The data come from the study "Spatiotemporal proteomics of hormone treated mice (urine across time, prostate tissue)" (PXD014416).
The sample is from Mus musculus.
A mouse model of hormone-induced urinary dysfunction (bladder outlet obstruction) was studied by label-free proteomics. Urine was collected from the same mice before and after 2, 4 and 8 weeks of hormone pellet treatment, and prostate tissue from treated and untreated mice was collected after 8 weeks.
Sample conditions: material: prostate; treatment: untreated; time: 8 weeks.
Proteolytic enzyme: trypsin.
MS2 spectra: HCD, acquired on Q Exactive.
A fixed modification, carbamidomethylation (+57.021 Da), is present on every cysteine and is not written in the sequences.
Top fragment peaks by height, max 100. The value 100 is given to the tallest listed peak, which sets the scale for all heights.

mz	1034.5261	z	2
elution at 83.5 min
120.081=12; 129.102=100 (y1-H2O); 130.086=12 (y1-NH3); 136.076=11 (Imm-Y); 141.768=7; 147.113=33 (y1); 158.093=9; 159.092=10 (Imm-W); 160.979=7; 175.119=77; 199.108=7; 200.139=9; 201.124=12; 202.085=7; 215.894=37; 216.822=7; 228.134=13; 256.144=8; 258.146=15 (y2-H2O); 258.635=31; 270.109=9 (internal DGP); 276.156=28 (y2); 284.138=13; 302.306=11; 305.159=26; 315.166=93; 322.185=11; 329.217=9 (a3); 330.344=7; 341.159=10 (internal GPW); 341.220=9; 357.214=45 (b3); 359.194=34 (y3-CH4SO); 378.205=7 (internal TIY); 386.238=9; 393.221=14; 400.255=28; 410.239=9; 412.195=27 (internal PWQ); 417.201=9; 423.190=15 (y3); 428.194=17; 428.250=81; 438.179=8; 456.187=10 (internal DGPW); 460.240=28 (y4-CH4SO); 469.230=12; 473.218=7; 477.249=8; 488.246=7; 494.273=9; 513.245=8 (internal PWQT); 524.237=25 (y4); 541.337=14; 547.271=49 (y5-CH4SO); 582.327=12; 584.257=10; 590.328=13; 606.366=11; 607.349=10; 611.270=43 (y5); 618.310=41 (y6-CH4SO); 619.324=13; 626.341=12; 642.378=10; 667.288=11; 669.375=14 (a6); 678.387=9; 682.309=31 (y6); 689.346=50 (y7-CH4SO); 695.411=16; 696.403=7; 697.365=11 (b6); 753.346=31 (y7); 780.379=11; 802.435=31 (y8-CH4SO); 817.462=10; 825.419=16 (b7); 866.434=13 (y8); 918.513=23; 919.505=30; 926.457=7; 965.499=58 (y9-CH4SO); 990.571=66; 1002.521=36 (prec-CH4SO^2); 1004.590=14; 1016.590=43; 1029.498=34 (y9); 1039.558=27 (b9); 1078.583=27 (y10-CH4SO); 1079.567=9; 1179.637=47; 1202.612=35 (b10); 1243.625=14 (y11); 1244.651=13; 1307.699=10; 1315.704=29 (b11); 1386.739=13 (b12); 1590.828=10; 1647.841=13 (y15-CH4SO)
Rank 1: KIDGPWQTIYLAASTM(ox)EK
Posterior probability: 99%
Precursor mass error: +1.4 ppm; Explained intensity: 49%; Cleavages seen: 12 of 17; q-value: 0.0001; Organism: Mus musculus; Precursor neutral mass: 2067.038 Da